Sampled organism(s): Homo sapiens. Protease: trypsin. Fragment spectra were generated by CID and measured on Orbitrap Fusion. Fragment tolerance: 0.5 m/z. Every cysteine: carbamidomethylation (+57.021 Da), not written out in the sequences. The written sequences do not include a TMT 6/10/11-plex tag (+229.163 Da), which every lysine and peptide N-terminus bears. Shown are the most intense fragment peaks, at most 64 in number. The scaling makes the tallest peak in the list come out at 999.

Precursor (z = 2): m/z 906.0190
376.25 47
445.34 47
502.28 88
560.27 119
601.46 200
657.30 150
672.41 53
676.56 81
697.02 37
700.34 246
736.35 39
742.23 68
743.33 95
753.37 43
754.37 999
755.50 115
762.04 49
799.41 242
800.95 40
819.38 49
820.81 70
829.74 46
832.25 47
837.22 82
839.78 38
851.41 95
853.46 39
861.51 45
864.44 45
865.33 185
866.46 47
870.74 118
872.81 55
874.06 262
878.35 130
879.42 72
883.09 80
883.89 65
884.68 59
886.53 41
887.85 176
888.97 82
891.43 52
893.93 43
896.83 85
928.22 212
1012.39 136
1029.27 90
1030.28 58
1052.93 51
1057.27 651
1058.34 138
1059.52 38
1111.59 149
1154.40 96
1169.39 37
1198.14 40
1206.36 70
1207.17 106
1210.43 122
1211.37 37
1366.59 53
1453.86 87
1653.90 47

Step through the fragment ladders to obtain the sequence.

Converting the precursor at m/z 906.0190 (2+) to neutral mass gives 1810.023 Da.

y series from the C-terminal end, starting value H2O + H+ (19.018):
y1 376.25: +357.23 = K(+229.16)
y3 560.27: +184.02 = possibly A + L/I, or P + S
y4 657.30: +97.03 = P
y5 754.37: +97.07 = P
y7 1012.39: +258.02 = tentatively E + E
y8 1111.59: +99.20 = V
y9 1210.43: +98.84 = V
y ion 1366.59: +156.16 = possibly R, or G + V
y ion 1453.86: +87.27 = S
Spacing between the final y ion and MH+: 357.17 = Q with the terminal +229.16

b ions in order from the N-terminus, measured from a proton (1.007):
b ion 502.28: +501.27 = a gap (residues unknown)
b ion 601.46: +99.18 = V
b ion 700.34: +98.88 = V
b ion 799.41: +99.07 = V
b ion 928.22: +128.81 = E
b ion 1057.27: +129.05 = E
b ion 1154.40: +97.13 = P

Joining the ladders at b 502.28 and y 1366.59: 56.83 = G

These steps get as far as QSGVVVEEPP[gap 184.02]K, leaving the gaps open.

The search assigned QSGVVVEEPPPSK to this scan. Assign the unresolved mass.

PS accounts for the 184.02 gap (calc. 184.085).
The whole peptide comes to 1810.024 Da, against 1810.023 measured.

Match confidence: firm, 99%
What each peak is:
376.25  y_1
502.28  b_3
560.27  y_3
601.46  b_4
657.30  y_4
672.41  a_5
700.34  b_5
736.35  y_5-18
754.37  y_5
755.50  y_5+i
799.41  b_6
865.33  y_6-18
896.83  precursor-18(2+)
928.22  b_7
1012.39  y_7
1057.27  b_8
1058.34  b_8+i
1111.59  y_8
1154.40  b_9
1210.43  y_9
1211.37  y_9+i
1366.59  y_11
1453.86  y_12